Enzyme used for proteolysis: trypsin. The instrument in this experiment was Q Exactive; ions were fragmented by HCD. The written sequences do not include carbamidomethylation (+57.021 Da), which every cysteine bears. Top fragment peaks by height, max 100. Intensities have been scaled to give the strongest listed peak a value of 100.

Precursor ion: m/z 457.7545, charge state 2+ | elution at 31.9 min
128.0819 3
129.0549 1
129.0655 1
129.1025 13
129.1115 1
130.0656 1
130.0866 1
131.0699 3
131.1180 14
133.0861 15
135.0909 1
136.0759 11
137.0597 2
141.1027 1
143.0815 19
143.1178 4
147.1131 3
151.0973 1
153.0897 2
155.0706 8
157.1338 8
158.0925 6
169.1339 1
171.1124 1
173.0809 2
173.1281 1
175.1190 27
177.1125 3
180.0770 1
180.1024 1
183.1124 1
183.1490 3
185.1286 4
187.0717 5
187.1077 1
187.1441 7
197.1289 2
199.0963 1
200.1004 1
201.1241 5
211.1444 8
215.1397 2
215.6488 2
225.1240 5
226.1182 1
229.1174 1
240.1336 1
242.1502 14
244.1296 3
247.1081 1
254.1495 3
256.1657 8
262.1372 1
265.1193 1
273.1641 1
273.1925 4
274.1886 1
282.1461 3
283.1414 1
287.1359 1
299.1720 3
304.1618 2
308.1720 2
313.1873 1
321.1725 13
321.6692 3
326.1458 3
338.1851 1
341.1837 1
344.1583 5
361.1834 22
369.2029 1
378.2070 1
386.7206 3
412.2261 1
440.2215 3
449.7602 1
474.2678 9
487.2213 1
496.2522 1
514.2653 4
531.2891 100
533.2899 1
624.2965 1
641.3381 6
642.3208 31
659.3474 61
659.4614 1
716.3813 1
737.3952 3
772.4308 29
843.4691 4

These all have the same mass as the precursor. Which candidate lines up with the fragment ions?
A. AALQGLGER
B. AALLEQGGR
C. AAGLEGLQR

A, sequence AALQGLGER. Count of matched b and y ions: 11 for A, 7 for B and 7 for C.

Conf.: very strong, 99%
Peak assignments: b2 (143.0815), internal-GL-CO (143.1178), internal-AL-CO (157.1338), y1-NH3 (158.0925), internal-GL (171.1124), y1 (175.1190), internal-AL (185.1286), internal-GE (187.0717), internal-LQ (242.1502), b3 (256.1657), y2-NH3 (287.1359), internal-LQG (299.1720), y2 (304.1618), internal-ALQ (313.1873), y6-H2O^2 (321.1725), y3-NH3 (344.1583), y3 (361.1834), y7-NH3^2 (378.2070), y7^2 (386.7206), y4 (474.2678), y5-NH3 (514.2653), y5 (531.2891), y6-H2O (641.3381), y6-NH3 (642.3208), y6 (659.3474), y7 (772.4308), y8 (843.4691)